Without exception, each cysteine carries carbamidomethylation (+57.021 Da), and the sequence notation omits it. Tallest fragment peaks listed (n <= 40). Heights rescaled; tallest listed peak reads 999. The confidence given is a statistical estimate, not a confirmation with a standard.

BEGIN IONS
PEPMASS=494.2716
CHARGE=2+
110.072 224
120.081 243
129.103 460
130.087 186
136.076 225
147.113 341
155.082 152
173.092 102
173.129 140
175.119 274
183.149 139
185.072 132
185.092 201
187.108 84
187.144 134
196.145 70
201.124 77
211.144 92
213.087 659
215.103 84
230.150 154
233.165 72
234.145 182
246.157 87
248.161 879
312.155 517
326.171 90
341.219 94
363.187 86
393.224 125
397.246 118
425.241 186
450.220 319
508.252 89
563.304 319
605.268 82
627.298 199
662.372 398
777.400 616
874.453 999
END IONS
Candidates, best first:
1) IPDVLSDTK | 0.99
Theoretical neutral mass: 986.5284 Da | Error: +0.2 ppm | Bonds covered: 8 of 8
Explained peaks:
* 129.103 = y1-H2O
* 130.087 = y1-NH3
* 147.113 = y1
* 173.129 = internal LS-CO
* 183.149 = a2
* 185.092 = internal PD-CO
* 187.108 = internal DV-CO
* 201.124 = internal LS
* 211.144 = b2
* 213.087 = internal PD
* 215.103 = internal DV
* 230.150 = y2-H2O
* 248.161 = y2
* 312.155 = internal PDV
* 326.171 = b3
* 363.187 = y3
* 397.246 = a4
* 425.241 = b4
* 450.220 = y4
* 563.304 = y5
* 627.298 = internal PDVLSD
* 662.372 = y6
* 777.400 = y7
* 874.453 = y8

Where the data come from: Species in the dataset: Spodoptera frugiperda and Trichoplusia ni. Conditions of this sample: strain: Sf21; material: cells; extract: tryptic peptides, high pH reversed-phase prefractionated; method: MaxQuant Andromeda peak list, HCD FTMS. Proteolytic enzyme: trypsin. Fragments with a clear isotope pattern were recalculated as singly charged ions.